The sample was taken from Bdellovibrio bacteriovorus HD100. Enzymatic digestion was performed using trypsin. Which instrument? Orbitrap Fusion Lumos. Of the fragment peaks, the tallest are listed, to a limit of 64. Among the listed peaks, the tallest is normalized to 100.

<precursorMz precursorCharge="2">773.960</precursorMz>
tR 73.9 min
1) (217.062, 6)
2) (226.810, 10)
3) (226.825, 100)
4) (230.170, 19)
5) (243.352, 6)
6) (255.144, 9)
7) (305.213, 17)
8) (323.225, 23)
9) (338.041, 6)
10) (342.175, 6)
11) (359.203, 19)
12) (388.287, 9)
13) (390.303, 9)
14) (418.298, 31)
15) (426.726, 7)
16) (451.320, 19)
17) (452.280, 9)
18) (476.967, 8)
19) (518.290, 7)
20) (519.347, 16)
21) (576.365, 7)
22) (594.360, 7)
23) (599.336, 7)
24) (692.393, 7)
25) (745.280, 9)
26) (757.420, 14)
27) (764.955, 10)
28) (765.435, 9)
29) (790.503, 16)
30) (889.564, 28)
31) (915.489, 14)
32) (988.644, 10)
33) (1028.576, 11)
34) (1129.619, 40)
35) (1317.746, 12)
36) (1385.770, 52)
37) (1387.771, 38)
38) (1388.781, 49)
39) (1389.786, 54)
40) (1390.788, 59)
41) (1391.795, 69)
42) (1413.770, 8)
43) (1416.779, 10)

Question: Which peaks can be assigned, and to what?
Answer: y3 +SPR = 359.203 | y7 = 757.420 | y9 +SA = 915.489 | y10 +L = 1028.576 | y11 +T = 1129.619 | b1 +(tmtpro)-L = 418.298 | b2 +T = 519.347 | b5 +LSA = 790.503 | b6 +V = 889.564 | b7 +V = 988.644 | y2-17 = 255.144 | y3-17 = 342.175 | a1 = 390.303 | prec-18^2+ = 764.955 | tag ion = 305.213

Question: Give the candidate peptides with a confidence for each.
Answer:
#1 (tmtpro)-LTLSAVVAESPR | 0.99

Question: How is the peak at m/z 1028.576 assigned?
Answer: The signal at m/z 1028.576 is annotated y10: the last 10 residues (LSAVVAESPR), charge 1+.